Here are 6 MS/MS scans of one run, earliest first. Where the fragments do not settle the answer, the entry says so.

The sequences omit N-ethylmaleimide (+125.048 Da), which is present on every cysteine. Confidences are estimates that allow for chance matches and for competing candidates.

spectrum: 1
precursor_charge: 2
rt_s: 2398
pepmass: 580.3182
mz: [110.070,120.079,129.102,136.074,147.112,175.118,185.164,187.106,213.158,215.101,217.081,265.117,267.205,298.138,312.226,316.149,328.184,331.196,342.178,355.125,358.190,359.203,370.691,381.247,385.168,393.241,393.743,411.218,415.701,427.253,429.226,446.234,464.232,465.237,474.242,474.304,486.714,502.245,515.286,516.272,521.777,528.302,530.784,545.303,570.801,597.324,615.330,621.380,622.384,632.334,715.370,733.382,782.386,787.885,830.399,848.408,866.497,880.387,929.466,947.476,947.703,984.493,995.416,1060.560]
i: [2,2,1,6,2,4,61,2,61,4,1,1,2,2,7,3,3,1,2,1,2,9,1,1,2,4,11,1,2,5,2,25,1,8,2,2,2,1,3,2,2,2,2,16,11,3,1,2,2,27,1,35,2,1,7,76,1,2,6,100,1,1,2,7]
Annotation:
175.118,y1
359.203,y3
446.234,y4
545.303,y5
632.334,y6
733.382,y7
848.408,y8
947.476,y9
474.242,y9^2
1060.560,y10
530.784,y10^2
213.158,b2
312.226,b3
427.253,b4
528.302,b5
615.330,b6
342.178,y3-NH3
715.370,y7-H2O
358.190,y7-H2O^2
830.399,y8-H2O
415.701,y8-H2O^2
929.466,y9-H2O
465.237,y9-H2O^2
521.777,y10-H2O^2
597.324,b6-H2O
185.164,a2
187.106,int SV
215.101,int VD
217.081,int DT
298.138,int VDT-H2O
316.149,int VDT
328.184,int LVD
Candidates, best first:
1. VLVDTSVSPSR (prob. 99%)

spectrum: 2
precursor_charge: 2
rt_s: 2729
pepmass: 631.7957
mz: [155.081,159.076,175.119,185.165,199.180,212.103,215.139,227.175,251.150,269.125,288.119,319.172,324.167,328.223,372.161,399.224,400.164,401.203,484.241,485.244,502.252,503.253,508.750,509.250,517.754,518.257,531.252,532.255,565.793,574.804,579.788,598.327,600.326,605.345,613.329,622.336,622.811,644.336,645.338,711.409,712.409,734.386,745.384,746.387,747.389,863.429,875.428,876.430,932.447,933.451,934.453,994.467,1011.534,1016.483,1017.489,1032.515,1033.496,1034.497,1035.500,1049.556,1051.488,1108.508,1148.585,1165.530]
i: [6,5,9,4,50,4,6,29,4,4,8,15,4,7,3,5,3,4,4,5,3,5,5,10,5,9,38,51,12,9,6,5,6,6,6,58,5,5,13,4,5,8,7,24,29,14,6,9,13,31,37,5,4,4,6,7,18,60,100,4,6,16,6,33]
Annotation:
175.119,y1
605.345,y5
734.386,y6
863.429,y7
994.467,y8
1051.488,y9
1108.508,y10
1165.530,y11
155.081,b2
212.103,b3
269.125,b4
400.164,b5
Candidates, best first:
1. PGGGMEESMLVR (prob. 90%)

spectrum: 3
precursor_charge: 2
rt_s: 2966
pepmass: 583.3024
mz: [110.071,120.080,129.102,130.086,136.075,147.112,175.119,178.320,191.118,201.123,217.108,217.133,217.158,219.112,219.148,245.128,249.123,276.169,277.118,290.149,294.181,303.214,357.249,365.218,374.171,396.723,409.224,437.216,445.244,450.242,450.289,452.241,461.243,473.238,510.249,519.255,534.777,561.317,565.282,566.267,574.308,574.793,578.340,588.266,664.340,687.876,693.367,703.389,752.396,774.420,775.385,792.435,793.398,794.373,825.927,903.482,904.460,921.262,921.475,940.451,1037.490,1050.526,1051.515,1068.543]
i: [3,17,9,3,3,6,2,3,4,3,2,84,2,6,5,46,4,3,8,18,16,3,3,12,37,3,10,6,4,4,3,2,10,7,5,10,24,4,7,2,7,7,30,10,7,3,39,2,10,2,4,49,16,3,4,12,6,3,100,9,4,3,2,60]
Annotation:
147.112,y1
303.214,y2
578.340,y4
693.367,y5
792.435,y6
396.723,y6^2
921.475,y7
461.243,y7^2
1068.543,y8
534.777,y8^2
245.128,b2
374.171,b3
473.238,b4
588.266,b5
510.249,b8^2
129.102,y1-H2O
130.086,y1-NH3
561.317,y4-NH3
774.420,y6-H2O
452.241,y7-H2O^2
1050.526,y8-H2O
1051.515,y8-NH3
217.133,a2
445.244,a4
574.793,prec-NH3^2
249.123,int FE-CO
277.118,int FE
120.080,imm. F
Candidates, best first:
1. PFEVDQFRK (prob. 99%)

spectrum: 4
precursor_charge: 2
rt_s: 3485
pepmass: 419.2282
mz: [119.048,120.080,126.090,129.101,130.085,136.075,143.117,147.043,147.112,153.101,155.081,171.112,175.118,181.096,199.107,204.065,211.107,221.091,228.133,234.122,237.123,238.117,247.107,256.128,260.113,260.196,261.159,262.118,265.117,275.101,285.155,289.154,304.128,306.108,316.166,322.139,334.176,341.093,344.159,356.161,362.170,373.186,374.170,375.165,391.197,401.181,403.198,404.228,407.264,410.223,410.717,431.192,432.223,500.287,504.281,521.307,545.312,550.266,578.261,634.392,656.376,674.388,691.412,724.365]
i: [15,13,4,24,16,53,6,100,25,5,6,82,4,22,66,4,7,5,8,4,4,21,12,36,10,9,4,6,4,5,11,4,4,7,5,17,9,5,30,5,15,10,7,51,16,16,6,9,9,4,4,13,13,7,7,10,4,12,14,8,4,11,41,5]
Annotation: none
Candidates, best first: no reliable match

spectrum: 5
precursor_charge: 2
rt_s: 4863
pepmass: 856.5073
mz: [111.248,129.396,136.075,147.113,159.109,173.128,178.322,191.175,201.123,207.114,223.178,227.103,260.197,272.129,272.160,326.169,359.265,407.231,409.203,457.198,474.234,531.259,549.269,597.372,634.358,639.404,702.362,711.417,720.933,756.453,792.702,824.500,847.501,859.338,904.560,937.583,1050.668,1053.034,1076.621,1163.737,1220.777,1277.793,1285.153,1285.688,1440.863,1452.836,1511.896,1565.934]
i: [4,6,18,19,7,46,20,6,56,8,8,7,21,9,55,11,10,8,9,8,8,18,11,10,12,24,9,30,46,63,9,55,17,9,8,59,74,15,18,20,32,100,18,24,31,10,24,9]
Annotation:
147.113,y1
260.197,y2
359.265,y3
597.372,y5
711.417,y6
824.500,y7
937.583,y8
1050.668,y9
1220.777,y11
1277.793,y12
639.404,y12^2
1440.863,y13
720.933,y13^2
1511.896,y14
756.453,y14^2
201.123,b2
272.160,b3
549.269,b6
1452.836,b14
474.234,b5-H2O
531.259,b6-H2O
173.128,a2
847.501,prec-H2O^2
136.075,imm. Y
Candidates, best first:
1. SLAYGGLLLLNHTVLK (prob. 99%)

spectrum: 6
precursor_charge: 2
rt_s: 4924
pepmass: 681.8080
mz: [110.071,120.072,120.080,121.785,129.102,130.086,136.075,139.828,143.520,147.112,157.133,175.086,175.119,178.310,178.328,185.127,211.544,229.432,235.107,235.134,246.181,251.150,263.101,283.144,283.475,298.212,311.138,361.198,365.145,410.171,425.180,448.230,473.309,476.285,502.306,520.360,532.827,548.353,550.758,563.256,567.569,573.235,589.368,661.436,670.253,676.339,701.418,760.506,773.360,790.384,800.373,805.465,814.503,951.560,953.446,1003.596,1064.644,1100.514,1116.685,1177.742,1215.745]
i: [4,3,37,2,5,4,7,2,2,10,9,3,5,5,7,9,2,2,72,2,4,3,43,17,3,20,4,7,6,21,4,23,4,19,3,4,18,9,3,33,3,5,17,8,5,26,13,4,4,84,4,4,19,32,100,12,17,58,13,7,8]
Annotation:
175.119,y1
361.198,y2
448.230,y3
563.256,y4
676.339,y5
790.384,y6
953.446,y7
1100.514,y8
550.758,y8^2
263.101,b2
410.171,b3
573.235,b4
773.360,y6-NH3
670.253,b5-NH3
235.107,a2
283.144,int FY-CO
311.138,int FY
425.180,int FYN
120.080,imm. F
136.075,imm. Y
Candidates, best first:
1. DFFYNIDSWR (prob. 99%)

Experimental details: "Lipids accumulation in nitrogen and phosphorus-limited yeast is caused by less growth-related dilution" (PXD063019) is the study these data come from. The study covers Yarrowia lipolytica and Rhodotorula toruloides. The sample: strain: IFO0880; material: cells; method: label-free data-dependent acquisition, Orbitrap Fusion Lumos. enzyme=trypsin. Which fragmentation method? HCD.